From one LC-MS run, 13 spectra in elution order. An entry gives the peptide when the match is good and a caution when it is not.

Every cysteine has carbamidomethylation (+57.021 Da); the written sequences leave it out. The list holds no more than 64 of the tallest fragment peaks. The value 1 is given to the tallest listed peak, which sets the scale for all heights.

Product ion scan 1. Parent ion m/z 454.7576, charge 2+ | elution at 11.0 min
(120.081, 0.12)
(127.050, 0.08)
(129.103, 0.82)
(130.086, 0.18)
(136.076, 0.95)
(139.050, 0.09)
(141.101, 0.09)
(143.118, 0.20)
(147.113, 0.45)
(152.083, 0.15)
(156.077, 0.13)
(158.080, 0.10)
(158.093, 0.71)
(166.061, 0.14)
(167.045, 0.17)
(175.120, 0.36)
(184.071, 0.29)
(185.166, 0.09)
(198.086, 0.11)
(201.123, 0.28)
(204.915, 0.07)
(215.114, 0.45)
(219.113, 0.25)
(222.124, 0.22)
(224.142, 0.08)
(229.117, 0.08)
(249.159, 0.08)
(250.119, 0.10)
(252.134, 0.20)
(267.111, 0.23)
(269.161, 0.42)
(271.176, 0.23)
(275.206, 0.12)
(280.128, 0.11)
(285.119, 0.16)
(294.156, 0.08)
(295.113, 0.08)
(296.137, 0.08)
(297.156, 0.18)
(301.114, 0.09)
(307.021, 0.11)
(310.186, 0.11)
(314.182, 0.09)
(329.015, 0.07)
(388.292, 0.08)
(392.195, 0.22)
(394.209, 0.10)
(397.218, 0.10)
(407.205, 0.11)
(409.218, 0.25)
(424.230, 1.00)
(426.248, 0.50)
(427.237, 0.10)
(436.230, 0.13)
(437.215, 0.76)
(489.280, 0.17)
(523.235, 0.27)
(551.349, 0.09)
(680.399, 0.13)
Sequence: VEEYLKK
Confidence: 80%
Other candidates: something else - 20%
Peaks accounted for: 147.113 y1 | 275.206 y2 | 388.292 y3 | 551.349 y4 | 680.399 y5 | 229.117 b2 | 129.103 y1-H2O | 130.086 y1-NH3 | 201.123 a2 | 136.076 Y immonium

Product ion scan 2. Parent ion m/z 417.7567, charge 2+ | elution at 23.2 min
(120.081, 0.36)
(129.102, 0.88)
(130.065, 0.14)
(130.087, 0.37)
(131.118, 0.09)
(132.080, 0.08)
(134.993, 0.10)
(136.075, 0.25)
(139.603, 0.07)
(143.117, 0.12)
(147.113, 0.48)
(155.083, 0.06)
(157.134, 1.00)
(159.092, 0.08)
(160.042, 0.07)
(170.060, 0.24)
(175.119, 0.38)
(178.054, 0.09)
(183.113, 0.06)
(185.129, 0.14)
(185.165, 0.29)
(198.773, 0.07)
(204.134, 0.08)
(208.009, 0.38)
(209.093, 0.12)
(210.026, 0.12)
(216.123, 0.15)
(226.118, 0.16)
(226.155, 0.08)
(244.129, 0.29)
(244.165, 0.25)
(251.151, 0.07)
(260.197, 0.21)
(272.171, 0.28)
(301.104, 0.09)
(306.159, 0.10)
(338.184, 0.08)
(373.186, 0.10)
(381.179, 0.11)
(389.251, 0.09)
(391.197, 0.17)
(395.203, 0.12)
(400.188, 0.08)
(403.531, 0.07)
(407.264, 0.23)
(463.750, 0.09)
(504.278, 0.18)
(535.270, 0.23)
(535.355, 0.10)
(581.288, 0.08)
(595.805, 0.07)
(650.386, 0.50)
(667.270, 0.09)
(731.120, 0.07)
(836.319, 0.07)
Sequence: AIDKFIK
Confidence: 85%
Other candidates: something else - 15%
Peaks accounted for: 147.113 y1 | 260.197 y2 | 407.264 y3 | 535.355 y4 | 650.386 y5 | 185.129 b2 | 129.102 y1-H2O | 130.087 y1-NH3 | 157.134 a2 | 391.197 internal DKF | 504.278 internal IDKF | 120.081 F immonium

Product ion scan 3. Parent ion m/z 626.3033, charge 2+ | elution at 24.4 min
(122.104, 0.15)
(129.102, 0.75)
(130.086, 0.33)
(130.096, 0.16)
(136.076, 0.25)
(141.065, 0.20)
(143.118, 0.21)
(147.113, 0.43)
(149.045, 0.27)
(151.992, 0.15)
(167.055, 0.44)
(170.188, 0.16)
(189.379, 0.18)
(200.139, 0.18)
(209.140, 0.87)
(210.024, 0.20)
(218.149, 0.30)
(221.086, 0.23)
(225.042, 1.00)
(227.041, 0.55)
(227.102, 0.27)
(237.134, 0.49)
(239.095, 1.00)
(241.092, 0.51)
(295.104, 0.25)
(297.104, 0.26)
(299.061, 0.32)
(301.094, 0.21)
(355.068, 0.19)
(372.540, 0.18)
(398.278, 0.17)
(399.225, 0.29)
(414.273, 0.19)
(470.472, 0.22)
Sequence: unknown

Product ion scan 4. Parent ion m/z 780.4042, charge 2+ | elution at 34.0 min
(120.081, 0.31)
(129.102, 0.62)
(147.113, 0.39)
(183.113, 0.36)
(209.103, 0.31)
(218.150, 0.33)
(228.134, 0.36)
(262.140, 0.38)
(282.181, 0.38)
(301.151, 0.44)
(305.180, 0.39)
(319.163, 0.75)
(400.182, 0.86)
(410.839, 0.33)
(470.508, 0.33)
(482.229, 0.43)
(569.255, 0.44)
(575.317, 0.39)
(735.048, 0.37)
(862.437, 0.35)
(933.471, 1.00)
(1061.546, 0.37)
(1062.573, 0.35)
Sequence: GDVGAVKAATDAGAASAK
Confidence: 90%
Peaks accounted for: 147.113 y1 | 218.150 y2 | 305.180 y3 | 575.317 y7 | 862.437 y10 | 933.471 y11 | 1061.546 y12 | 400.182 b5 | 129.102 y1-H2O | 228.134 internal VGA | 301.151 internal AASA

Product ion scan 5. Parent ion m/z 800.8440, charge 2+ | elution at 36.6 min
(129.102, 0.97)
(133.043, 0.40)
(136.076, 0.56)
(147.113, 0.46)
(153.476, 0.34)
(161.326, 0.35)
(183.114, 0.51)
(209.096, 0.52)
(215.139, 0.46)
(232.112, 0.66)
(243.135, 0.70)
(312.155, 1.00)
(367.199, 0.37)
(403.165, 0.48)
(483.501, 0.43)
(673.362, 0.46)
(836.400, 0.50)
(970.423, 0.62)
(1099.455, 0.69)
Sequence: IECVETSEDGNYGK
Confidence: 90%
Peaks accounted for: 147.113 y1 | 367.199 y3 | 970.423 y9 | 1099.455 y10 | 243.135 b2 | 403.165 b3 | 129.102 y1-H2O | 215.139 a2 | 133.043 C(cam) immonium | 136.076 Y immonium

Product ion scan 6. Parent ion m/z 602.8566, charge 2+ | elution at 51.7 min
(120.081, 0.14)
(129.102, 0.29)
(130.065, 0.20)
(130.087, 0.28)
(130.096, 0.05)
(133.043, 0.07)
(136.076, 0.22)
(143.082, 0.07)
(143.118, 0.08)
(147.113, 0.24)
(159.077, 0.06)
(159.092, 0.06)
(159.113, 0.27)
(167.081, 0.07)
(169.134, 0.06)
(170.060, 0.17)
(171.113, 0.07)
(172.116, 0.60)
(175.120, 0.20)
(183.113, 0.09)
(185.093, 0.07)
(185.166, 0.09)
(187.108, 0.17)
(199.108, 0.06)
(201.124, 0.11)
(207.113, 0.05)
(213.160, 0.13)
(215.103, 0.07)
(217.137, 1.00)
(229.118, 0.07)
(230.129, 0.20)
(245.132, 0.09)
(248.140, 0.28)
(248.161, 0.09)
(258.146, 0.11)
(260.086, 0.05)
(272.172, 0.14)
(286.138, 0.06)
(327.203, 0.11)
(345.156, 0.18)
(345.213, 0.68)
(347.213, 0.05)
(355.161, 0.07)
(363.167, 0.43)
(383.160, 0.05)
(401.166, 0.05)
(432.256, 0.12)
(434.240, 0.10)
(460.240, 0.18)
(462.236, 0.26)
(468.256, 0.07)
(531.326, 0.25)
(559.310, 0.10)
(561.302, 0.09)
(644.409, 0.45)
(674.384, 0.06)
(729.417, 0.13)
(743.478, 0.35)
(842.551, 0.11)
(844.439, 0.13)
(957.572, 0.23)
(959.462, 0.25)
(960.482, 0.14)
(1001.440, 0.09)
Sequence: no reliable match

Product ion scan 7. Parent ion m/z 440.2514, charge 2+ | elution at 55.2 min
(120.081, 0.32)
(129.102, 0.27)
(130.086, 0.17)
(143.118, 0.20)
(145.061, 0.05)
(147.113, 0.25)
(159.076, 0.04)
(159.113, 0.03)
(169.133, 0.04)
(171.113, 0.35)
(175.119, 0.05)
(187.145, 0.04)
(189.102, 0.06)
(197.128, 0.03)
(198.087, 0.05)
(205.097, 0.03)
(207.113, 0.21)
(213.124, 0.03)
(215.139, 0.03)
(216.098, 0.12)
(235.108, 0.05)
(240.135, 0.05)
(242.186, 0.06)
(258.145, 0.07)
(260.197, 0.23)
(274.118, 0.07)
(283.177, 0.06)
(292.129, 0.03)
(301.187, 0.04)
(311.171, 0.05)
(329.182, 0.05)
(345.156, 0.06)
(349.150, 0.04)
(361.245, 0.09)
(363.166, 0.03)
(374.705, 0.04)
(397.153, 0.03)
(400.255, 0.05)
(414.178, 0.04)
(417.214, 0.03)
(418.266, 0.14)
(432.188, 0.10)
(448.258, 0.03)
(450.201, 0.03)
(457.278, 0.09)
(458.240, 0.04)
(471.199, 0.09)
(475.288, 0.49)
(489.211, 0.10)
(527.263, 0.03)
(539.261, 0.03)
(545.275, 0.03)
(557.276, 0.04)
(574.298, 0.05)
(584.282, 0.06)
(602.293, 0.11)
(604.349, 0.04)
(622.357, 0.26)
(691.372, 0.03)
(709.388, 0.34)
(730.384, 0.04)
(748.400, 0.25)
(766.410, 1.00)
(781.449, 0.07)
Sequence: AVSKAFEK
Confidence: 70%
Other candidates: something else - 30%
Peaks accounted for: 147.113 y1 | 622.357 y5 | 709.388 y6 | 171.113 b2 | 258.145 b3 | 457.278 b5 | 604.349 b6 | 129.102 y1-H2O | 130.086 y1-NH3 | 691.372 y6-H2O | 240.135 b3-H2O | 143.118 a2 | 120.081 F immonium

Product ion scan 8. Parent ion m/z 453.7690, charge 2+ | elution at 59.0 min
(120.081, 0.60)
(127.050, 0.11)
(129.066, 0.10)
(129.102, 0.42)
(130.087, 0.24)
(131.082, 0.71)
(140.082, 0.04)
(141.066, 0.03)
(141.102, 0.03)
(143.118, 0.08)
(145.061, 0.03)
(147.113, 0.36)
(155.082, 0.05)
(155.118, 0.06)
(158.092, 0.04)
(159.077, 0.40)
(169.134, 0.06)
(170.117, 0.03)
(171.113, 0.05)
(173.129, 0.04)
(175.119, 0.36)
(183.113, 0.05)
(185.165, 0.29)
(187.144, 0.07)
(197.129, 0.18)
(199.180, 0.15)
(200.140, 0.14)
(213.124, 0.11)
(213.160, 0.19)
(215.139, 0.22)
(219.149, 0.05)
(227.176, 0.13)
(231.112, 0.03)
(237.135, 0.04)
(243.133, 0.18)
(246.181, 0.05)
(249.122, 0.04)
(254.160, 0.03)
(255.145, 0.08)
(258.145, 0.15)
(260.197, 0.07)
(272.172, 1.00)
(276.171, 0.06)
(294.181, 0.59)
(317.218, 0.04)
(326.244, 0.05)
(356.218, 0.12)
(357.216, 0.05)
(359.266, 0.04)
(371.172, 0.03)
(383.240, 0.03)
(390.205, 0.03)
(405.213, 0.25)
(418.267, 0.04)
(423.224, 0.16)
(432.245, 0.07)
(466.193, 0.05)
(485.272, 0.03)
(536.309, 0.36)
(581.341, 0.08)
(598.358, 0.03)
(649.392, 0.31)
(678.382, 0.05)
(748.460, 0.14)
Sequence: no confident match

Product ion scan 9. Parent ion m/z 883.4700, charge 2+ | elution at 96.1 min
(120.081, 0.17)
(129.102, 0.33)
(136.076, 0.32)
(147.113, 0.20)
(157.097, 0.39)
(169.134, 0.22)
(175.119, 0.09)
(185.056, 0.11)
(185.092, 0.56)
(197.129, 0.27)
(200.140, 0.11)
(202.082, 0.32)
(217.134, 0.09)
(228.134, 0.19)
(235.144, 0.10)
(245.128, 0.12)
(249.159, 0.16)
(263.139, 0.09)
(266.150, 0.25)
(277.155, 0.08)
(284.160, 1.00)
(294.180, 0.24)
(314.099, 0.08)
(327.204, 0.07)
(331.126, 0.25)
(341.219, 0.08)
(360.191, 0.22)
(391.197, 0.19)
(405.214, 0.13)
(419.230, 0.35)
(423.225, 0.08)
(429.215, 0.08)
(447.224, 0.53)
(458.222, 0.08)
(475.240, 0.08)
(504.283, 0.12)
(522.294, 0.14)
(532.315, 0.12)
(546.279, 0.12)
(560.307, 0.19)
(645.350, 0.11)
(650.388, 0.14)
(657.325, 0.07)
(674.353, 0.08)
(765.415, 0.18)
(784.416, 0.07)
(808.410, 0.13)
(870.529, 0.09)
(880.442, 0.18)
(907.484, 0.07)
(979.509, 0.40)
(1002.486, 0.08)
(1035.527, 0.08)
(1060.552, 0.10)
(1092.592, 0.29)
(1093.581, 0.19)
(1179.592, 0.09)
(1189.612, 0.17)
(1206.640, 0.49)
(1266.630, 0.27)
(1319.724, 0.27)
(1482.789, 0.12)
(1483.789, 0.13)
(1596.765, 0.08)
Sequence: none found

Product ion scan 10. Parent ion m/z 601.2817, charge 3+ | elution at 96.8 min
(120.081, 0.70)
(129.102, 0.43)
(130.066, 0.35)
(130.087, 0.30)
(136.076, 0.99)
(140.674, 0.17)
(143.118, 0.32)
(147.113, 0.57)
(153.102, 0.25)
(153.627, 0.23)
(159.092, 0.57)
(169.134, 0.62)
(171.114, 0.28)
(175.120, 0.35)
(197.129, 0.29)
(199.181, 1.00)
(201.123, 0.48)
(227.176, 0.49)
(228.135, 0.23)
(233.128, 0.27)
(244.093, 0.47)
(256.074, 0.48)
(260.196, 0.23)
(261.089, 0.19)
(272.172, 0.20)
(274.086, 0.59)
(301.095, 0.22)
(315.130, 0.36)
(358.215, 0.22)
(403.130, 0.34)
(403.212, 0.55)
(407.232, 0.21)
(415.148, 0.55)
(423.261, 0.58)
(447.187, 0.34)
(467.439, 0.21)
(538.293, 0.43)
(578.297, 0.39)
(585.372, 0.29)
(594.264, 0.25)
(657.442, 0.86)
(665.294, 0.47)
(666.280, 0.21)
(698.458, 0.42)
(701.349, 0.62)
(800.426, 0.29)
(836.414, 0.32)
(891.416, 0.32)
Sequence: unassigned

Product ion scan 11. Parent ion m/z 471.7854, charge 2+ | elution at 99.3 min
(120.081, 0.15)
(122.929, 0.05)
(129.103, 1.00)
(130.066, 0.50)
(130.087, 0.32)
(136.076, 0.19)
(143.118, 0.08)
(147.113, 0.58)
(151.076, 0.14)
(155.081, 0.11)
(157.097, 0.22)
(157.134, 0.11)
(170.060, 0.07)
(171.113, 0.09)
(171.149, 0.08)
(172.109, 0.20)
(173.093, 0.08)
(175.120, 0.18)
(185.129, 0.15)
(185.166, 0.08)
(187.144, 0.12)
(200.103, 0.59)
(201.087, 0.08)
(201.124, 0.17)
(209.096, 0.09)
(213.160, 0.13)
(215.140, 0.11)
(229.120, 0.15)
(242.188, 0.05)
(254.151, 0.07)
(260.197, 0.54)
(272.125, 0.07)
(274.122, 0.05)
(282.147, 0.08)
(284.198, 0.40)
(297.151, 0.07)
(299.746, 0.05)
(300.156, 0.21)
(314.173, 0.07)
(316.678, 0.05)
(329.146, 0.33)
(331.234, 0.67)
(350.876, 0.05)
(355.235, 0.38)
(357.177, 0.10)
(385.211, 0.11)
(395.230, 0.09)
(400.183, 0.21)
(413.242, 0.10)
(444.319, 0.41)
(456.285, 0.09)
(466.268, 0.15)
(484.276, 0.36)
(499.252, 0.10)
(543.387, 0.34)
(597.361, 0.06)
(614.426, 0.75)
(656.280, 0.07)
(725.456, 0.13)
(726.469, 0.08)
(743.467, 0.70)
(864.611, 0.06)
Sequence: QAEGIAILK
Confidence: 75%
Other candidates: something else - 25%
Peaks accounted for: 147.113 y1 | 260.197 y2 | 444.319 y4 | 614.426 y6 | 743.467 y7 | 200.103 b2 | 329.146 b3 | 499.252 b5 | 129.103 y1-H2O | 130.087 y1-NH3 | 242.188 y2-H2O | 725.456 y7-H2O | 172.109 a2 | 282.147 internal EGI-H2O | 300.156 internal EGI | 355.235 internal GIAI

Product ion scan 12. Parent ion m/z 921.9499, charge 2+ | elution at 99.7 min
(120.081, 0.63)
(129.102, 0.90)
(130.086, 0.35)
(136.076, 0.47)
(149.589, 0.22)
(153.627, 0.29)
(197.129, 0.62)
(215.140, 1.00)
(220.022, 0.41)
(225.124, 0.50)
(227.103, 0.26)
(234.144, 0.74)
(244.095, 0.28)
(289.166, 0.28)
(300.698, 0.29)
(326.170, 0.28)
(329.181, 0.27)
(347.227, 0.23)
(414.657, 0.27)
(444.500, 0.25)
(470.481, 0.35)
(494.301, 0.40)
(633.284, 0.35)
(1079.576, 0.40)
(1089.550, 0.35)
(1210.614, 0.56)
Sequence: ELENFMDGGDKLFISK
Confidence: 90%
Peaks accounted for: 234.144 y2 | 347.227 y3 | 494.301 y4 | 1079.576 y10 | 1210.614 y11 | 633.284 b5 | 129.102 y1-H2O | 130.086 y1-NH3 | 225.124 b2-H2O | 215.140 a2 | 244.095 internal EN | 120.081 F immonium

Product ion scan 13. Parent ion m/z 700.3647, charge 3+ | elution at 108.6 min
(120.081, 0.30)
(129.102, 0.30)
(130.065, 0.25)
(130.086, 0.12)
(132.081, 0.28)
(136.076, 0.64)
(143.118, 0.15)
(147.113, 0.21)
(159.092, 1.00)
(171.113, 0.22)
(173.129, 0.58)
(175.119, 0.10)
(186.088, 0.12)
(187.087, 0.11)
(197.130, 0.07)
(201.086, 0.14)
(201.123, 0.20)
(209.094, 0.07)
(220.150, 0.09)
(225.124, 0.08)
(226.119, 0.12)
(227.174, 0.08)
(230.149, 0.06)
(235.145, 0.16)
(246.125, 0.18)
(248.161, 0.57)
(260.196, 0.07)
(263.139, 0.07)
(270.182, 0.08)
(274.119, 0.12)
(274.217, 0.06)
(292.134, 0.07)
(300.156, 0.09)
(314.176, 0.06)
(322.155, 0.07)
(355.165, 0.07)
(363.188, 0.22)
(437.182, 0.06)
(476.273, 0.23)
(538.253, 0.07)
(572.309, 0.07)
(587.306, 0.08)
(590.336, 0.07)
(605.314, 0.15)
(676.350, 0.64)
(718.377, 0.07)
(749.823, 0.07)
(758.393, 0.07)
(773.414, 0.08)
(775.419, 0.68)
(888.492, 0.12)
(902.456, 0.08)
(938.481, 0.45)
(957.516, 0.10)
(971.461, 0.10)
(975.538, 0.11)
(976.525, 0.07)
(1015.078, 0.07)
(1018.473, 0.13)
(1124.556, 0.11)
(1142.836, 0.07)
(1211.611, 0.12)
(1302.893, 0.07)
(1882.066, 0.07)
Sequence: no peptide assigned

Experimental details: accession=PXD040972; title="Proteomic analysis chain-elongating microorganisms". The peptides result from digestion with trypsin. Acquisition: HCD on Q Exactive.